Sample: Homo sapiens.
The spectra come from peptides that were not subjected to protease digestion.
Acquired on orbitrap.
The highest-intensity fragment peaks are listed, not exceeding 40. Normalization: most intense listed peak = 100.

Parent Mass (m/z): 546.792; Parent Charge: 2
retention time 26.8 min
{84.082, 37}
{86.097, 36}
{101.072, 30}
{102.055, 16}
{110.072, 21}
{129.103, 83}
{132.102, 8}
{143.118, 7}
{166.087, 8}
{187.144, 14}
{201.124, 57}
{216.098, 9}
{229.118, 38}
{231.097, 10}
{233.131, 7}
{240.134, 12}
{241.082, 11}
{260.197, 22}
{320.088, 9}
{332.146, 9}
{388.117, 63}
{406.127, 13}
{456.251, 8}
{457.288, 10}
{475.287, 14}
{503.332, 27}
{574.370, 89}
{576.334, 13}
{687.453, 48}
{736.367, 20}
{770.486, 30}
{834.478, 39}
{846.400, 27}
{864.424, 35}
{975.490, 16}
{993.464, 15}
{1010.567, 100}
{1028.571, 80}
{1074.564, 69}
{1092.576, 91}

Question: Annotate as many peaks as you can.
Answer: 503.33 [y4]; 574.37 [y5]; 687.45 [y6]; 834.48 [y7]; 406.13 [b3]; 975.49 [b8]; 770.49 [y7-CH4SO]; 241.08 [b2-H2O]; 388.12 [b3-H2O]; 102.06 [a1]; 231.10 [a2]; 1092.58 [p]; 457.29 [internal-ATRK]; 84.08 [imm. K-NH3]; 86.10 [imm. L/I]

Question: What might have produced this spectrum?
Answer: EEM[Oxidation]IATRKV - secure